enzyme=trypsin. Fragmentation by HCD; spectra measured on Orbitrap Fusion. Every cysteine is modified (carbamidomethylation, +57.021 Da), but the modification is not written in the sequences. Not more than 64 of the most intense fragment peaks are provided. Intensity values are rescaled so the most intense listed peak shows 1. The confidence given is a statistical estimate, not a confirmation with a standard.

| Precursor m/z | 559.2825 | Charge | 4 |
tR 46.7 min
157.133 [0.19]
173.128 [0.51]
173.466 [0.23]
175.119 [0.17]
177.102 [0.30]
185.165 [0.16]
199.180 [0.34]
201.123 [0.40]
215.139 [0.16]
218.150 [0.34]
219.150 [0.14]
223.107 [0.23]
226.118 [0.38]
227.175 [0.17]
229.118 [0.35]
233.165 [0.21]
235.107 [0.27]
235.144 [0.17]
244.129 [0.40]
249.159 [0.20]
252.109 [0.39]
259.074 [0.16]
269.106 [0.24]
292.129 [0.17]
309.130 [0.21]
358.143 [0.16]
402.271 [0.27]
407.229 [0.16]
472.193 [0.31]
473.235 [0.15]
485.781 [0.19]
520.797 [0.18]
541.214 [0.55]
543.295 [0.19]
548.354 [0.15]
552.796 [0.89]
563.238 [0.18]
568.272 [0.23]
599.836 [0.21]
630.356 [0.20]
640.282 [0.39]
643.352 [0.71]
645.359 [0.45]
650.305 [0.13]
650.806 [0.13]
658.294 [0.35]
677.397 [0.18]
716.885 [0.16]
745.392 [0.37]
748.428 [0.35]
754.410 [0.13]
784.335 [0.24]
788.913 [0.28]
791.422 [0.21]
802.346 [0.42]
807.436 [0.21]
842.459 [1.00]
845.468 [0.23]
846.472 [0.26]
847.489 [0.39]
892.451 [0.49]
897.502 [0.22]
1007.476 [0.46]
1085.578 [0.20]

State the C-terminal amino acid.
The residue is lysine (K).

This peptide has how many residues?
Length: 21 residues.

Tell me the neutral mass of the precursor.
First m/z − 1.00728, then × 4: 2233.101 Da.

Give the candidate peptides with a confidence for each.
NHGYSVSGFSIDKPEVDALAK (near certain)

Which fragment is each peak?
201.123 y2-NH3, 218.150 y2, 226.118 internal-VSG-H2O, 244.129 internal-VSG, 252.109 b2, 292.129 internal-SGF, 309.130 b3, 402.271 y4, 472.193 b4, 485.781 y9++, 541.214 b5-H2O, 543.295 y10++, 599.836 y11++, 640.282 b6-H2O, 643.352 y12++, 658.294 b6, 716.885 y13++, 745.392 y14++, 784.335 b8-H2O, 788.913 y15++, 802.346 b8, 842.459 y8, 1085.578 y10

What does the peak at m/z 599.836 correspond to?
You are looking at y11++ at m/z 599.836, which corresponds to the last 11 residues (IDKPEVDALAK), charge 2+.

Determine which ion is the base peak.
m/z 842.459 represents y8, namely the last 8 residues (PEVDALAK), charge 1+.

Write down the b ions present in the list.
b2, b3, b4, b6 and b8.

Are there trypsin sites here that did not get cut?
Count: 0.